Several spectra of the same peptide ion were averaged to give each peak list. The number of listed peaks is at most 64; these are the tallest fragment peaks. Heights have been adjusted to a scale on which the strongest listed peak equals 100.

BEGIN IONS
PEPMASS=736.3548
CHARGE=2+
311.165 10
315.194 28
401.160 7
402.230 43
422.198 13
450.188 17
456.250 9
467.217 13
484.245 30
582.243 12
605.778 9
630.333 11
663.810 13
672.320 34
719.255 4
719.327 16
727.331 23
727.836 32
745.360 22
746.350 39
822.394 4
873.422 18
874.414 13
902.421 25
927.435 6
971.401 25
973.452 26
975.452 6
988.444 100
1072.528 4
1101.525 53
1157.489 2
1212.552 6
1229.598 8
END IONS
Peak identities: {"y3": 315.194, "y4": 402.230, "a5": 456.250, "b5-17": 467.217, "b5": 484.245, "b6-17": 582.243, "y6": 630.333, "y12-17(2+)": 663.810, "y12(2+)": 672.320, "b7": 727.331, "precursor-17(2+)": 727.836, "y7": 745.360, "y8": 873.422, "y8 13C": 874.414, "b9": 971.401, "y9": 988.444, "y10": 1101.525, "b11": 1157.489, "y11-17": 1212.552, "y11": 1229.598}
Likeliest peptide: GANQIDQDEVSPAK
Posterior probability: 99%
Chemical formula: C60H98N18O25
Monoisotopic mass: 1470.6951 Da
Share of listed intensity explained: 73%

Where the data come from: Organism(s): Zea mays. Fragmentation technique: CID.